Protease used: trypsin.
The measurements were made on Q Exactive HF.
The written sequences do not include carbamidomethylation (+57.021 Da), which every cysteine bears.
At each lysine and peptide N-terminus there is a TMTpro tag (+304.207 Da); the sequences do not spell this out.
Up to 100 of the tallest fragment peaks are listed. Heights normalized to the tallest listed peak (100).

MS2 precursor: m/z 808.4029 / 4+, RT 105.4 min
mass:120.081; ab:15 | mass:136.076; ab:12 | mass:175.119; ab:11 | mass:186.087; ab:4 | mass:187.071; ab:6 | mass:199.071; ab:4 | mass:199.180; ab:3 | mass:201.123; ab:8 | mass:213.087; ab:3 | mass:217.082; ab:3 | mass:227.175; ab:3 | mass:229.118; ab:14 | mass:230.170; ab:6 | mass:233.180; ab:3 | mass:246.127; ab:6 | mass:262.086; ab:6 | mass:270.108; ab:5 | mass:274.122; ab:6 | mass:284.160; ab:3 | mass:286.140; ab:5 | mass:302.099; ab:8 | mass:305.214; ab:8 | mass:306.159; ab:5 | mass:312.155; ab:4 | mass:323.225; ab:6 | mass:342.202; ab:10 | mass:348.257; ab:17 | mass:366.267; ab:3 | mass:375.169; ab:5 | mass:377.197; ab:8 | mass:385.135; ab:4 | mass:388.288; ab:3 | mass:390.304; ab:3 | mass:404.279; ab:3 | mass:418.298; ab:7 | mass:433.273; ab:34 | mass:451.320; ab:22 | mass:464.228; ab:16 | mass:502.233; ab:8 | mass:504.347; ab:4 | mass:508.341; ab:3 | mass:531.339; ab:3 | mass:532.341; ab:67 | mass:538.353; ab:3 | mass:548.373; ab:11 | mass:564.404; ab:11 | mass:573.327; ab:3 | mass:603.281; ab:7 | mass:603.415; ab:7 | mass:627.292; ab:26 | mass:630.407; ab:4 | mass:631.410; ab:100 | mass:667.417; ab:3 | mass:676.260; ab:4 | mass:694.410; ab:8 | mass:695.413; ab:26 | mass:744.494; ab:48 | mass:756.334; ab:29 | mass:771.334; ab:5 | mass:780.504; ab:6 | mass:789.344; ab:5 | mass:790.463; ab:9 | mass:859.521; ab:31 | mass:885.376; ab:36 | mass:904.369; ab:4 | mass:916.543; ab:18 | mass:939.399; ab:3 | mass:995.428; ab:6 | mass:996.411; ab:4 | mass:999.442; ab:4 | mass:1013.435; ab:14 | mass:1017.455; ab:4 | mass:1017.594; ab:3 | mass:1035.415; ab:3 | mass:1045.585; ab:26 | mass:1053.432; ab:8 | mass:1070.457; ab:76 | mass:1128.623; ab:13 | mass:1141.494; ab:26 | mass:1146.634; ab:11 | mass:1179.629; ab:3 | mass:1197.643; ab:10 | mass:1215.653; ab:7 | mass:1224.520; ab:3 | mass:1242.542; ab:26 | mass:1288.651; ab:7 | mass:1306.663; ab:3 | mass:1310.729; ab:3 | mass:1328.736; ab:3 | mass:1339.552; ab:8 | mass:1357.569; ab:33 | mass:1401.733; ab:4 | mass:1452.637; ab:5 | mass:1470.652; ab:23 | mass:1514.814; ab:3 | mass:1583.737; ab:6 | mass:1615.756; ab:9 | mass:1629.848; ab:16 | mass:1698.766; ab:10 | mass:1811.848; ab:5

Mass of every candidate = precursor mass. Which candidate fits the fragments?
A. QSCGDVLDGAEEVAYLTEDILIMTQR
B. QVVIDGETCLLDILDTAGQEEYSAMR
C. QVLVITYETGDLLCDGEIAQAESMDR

Option: B; peptide: QVVIDGETCLLDILDTAGQEEYSAMR.

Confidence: 0.99
Peak annotations:
m/z 136.076: imm. Y
m/z 175.119: y1
m/z 186.087: internal-GQ
m/z 187.071: internal-GE
m/z 199.071: internal-DT-H2O
m/z 199.180: internal-LL-CO
m/z 201.123: internal-ID-CO
m/z 217.082: internal-DT
m/z 227.175: internal-LL
m/z 229.118: internal-ID
m/z 246.127: internal-CL-CO
m/z 262.086: internal-TC
m/z 274.122: internal-CL
m/z 286.140: internal-IDG
m/z 302.099: internal-DGE
m/z 305.214: cleaved tag
m/z 306.159: y2
m/z 342.202: internal-LLD
m/z 375.169: internal-TCL
m/z 377.197: y3
m/z 433.273: b1
m/z 464.228: y4
m/z 502.233: internal-CLLD
m/z 504.347: a2
m/z 532.341: b2
m/z 603.415: a3
m/z 627.292: y5
m/z 631.410: b3
m/z 744.494: b4
m/z 756.334: y6
m/z 859.521: b5
m/z 885.376: y7
m/z 916.543: b6
m/z 995.428: y8-H2O
m/z 996.411: y8-NH3
m/z 1013.435: y8
m/z 1017.594: a7
m/z 1045.585: b7
m/z 1053.432: y9-NH3
m/z 1070.457: y9
m/z 1128.623: b8-H2O
m/z 1141.494: y10
m/z 1146.634: b8
m/z 1242.542: y11
m/z 1288.651: b9-H2O
m/z 1306.663: b9
m/z 1339.552: y12-H2O
m/z 1357.569: y12
m/z 1401.733: b10-H2O
m/z 1452.637: y13-H2O
m/z 1470.652: y13
m/z 1514.814: b11-H2O
m/z 1583.737: y14
m/z 1629.848: b12-H2O
m/z 1698.766: y15
m/z 1811.848: y16